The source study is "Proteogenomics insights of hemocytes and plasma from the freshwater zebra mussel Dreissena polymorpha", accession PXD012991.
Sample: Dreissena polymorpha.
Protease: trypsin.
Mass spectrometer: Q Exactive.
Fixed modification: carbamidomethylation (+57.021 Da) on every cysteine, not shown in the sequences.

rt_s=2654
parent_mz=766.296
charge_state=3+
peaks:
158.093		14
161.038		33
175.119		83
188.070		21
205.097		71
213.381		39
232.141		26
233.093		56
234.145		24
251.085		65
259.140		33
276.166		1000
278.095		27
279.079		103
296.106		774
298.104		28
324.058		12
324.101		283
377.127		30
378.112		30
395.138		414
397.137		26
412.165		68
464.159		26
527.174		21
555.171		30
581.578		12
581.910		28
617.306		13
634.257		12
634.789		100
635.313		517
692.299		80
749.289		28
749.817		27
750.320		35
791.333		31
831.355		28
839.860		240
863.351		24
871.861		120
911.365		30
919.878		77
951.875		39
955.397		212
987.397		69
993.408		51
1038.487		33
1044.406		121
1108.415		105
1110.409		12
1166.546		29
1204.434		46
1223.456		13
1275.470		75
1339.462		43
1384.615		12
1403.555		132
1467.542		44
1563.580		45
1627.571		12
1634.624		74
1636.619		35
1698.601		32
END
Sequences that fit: {"CYACPM[Oxidation]DDTTCRDPFDTR": "very strong"}
Formula: C91H137N27O35S4 | Bond coverage: 9 of 17 | Protein: Protein quiver (DPMN_185847, A0A9D4DPE0) | Position in protein: 25-42 | Organism: Dreissena polymorpha | Observed mass: 2295.866 Da
Annotated peaks:
* 158.09 = y1-NH3
* 175.12 = y1
* 259.14 = y2-NH3
* 276.17 = y2
* 296.11 = a2
* 324.10 = b2
* 377.13 = b3-H2O
* 395.14 = b3
* 527.17 = a4
* 555.17 = b4
* 617.31 = y5-H2O
* 634.79 = y10++
* 635.31 = y5
* 692.30 = y11++
* 749.82 = y12++
* 750.32 = y12++ M+1
* 839.86 = y14-CH4SO++
* 863.35 = y14-NH3++
* 871.86 = y14++
* 919.88 = y15-CH4SO++
* 951.88 = y15++
* 955.40 = y16-CH4SO++
* 987.40 = y16++